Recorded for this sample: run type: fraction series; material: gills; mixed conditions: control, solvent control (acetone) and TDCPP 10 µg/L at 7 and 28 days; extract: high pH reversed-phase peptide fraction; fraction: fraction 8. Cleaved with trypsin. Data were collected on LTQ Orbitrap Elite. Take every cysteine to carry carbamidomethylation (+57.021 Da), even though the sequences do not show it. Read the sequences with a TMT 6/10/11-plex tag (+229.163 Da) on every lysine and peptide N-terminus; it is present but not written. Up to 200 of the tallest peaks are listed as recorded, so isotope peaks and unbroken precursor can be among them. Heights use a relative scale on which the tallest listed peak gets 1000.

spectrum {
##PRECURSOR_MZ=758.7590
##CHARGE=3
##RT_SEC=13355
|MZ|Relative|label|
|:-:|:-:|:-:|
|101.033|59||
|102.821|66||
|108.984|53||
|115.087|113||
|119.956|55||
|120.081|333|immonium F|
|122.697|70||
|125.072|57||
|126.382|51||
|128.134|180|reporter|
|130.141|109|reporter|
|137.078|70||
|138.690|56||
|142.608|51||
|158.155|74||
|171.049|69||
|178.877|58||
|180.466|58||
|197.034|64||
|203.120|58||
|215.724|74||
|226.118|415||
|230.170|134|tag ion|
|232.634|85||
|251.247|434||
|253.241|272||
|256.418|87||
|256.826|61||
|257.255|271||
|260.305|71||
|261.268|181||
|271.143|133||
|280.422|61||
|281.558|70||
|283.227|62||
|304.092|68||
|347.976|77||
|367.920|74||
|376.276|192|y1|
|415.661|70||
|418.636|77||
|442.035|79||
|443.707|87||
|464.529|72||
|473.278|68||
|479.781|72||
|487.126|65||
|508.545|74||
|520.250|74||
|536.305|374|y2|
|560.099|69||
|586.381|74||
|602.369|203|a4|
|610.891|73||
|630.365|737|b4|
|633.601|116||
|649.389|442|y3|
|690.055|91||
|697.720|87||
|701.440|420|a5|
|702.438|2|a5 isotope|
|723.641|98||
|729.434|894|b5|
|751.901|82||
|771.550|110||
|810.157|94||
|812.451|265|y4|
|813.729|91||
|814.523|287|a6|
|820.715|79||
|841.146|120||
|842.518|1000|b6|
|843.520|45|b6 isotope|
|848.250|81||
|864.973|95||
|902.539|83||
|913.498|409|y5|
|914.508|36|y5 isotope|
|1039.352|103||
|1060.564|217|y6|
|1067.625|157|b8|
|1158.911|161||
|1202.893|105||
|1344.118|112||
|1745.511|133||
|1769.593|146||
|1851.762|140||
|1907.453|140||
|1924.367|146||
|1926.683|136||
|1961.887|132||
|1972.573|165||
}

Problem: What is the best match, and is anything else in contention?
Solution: LGTEVLPQFFTYLCK - 0.99

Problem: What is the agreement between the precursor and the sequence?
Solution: Error in ppm: +0.7 (calculated m/z 758.7585).

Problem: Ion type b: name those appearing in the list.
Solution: b4, b5, b6 and b8.

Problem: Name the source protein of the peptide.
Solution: Prostaglandin-H2 D-isomerase / glutathione transferase (MGAL_10B026013, A0A8B6DV09), residues 123 to 137.